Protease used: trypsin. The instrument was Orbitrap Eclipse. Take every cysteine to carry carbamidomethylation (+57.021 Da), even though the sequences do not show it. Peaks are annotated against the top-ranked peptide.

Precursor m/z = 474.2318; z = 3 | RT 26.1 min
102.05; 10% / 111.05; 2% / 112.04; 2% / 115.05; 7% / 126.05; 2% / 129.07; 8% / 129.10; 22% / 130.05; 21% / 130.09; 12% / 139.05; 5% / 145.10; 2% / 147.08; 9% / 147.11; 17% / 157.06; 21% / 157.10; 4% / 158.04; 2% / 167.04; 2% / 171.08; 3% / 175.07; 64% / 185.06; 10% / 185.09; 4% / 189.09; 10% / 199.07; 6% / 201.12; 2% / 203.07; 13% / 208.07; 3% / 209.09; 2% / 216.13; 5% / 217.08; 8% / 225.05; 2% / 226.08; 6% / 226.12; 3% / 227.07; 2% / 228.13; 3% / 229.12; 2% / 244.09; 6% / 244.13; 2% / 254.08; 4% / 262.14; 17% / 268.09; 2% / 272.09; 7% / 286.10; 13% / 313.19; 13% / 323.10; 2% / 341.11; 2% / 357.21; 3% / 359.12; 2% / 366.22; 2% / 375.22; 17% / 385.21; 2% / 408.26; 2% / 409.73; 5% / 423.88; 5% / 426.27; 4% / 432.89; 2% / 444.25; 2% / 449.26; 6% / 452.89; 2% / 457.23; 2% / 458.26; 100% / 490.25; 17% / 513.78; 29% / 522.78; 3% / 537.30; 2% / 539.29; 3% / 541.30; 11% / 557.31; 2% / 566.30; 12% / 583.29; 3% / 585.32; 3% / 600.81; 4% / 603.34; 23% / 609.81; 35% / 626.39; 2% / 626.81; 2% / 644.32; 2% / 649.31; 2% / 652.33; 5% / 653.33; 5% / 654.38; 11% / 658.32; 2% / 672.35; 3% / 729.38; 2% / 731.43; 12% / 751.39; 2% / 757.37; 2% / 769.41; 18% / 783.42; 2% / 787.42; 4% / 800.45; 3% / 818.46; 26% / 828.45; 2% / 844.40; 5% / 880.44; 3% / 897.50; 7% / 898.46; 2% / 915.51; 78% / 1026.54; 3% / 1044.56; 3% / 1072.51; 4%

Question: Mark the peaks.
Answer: immonium E = 102.05, y(1)-H2O+ = 129.10, y(1)-NH3+ = 130.09, y(1)+ = 147.11, internal PS-CO = 157.10, a(2)+ = 175.07, b(2)-H2O+ = 185.06, internal PS = 185.09, internal SE-CO = 189.09, internal SE-H2O = 199.07, internal LD-CO = 201.12, b(2)+ = 203.07, internal SK = 216.13, internal SE = 217.08, internal LD = 229.12, y(2)-H2O+ = 244.13, y(2)+ = 262.14, b(3)-H2O+ = 272.09, internal PSK = 313.19, y(3)-H2O+ = 357.21, b(4)-H2O+ = 359.12, y(6)++ = 366.22, y(3)+ = 375.22, y(7)++ = 409.73, internal PSKL = 426.27, internal SKLD = 444.25, y(8)-H2O++ = 449.26, internal LDLD = 457.23, y(8)++ = 458.26, y(4)+ = 490.25, y(9)-H2O++ = 513.78, y(9)++ = 522.78, internal PSKLD = 541.30, y(10)++ = 566.30, y(5)-H2O+ = 585.32, y(11)-H2O++ = 600.81, y(5)+ = 603.34, y(11)++ = 609.81, y(12)-H2O++ = 644.32, y(12)++ = 653.33, internal PSKLDL = 654.38, y(6)+ = 731.43, y(7)-H2O+ = 800.45, y(7)+ = 818.46, y(8)-H2O+ = 897.50, y(8)+ = 915.51, y(9)-H2O+ = 1026.54, y(9)+ = 1044.56

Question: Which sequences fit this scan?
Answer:
- DSSSEPSKLDLDK (0.99)

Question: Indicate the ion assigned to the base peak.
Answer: The identity of the m/z 458.26 peak is y(8)++: the last 8 residues (PSKLDLDK), charge 2+.

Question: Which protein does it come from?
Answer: Acetyl-coenzyme A carboxylase carboxyl transferase subunit alpha, chloroplastic (ACCA, Q41008, Pisum sativum), residues 570 to 582 (shared; other genes: 1).